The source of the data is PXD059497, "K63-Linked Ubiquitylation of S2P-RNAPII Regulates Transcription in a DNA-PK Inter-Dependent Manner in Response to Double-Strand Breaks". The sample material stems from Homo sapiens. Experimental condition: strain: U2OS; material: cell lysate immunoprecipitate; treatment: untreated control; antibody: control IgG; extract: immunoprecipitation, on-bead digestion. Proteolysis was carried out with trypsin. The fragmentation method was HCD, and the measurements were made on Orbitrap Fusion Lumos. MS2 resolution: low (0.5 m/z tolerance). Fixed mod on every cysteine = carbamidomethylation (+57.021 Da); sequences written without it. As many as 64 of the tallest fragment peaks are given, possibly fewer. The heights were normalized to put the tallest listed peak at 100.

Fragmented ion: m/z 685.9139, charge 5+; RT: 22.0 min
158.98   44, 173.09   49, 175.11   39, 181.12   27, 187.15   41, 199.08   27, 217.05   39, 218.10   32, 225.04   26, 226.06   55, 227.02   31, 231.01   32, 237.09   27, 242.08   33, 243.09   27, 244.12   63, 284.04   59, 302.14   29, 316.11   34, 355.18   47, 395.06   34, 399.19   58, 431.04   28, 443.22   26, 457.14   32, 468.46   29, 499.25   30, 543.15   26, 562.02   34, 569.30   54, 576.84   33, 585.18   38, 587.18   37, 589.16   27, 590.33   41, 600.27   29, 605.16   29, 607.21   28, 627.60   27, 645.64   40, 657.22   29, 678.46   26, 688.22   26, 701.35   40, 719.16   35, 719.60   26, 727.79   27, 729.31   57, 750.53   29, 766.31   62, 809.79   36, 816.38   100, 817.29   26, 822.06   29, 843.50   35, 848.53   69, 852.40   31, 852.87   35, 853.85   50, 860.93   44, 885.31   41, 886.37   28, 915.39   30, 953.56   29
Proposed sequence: LKSEFNEPGEDFTEVHQNWNAHSSASEHAK [99%]
Mods: none; Mass error: -0.4 ppm; Intensity explained: 21%; Bonds covered: 9 of 29; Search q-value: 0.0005; From protein: H/ACA ribonucleoprotein complex non-core subunit NAF1 (NAF1, Q96HR8); Location: 337-366; Observed mass: 3424.533 Da; Residues whose order the peaks leave open: L1-K2, S3-F5, N6-E7, P8-F12, T13-V15, H16-A21, S24-E27, H28-K30
Peak labels:
158.98: Imm-W
242.08: b2
355.18: y3
605.16: b5
678.46: y18(3+)
729.31: y7
816.38: y8
817.29: y8+i
848.53: b7
852.40: y15(2+)
953.56: y9